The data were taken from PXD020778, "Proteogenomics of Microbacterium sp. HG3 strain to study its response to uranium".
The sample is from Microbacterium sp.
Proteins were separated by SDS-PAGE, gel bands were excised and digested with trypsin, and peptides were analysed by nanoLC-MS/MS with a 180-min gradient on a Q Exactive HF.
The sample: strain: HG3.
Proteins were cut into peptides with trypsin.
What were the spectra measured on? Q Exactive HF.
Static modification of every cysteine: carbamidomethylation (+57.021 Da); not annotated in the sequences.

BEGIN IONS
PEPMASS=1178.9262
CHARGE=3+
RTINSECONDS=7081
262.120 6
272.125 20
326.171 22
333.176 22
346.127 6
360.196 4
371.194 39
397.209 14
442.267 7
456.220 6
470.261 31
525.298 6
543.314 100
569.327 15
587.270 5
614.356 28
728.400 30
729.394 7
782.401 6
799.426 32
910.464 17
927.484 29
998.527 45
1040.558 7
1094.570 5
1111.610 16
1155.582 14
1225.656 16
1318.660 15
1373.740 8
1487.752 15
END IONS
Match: VVDGVVTEQIDYLTASEEVDFNIAQANAPLDAK
Match confidence: very strong
PTMs: none
Theoretical neutral mass: 3533.7413 Da
Error: +4.4 ppm
Cleavages seen: 16 of 32
Precursor neutral mass: 3533.757 Da
Order not shown by the fragments: V1-G4, T7-E8, L13-V19, D20-F21, A24-A26, P29-L30, D31-K33
Fragment assignments: 333.176 = y3, 543.314 = y5, 614.356 = y6, 728.400 = y7, 998.527 = y10, 1111.610 = y11, 1225.656 = y12, 1487.752 = y14, 371.194 = b4, 470.261 = b5, 569.327 = b6, 799.426 = b8, 927.484 = b9, 1040.558 = b10, 1155.582 = b11, 1318.660 = b12, 525.298 = y5-18, 782.401 = y8-17, 1094.570 = y11-17, 910.464 = b9-17, 442.267 = a5, 262.120 = FN internal, 272.125 = VDG internal, 326.171 = PLD internal, 346.127 = SEE internal, 397.209 = APLD internal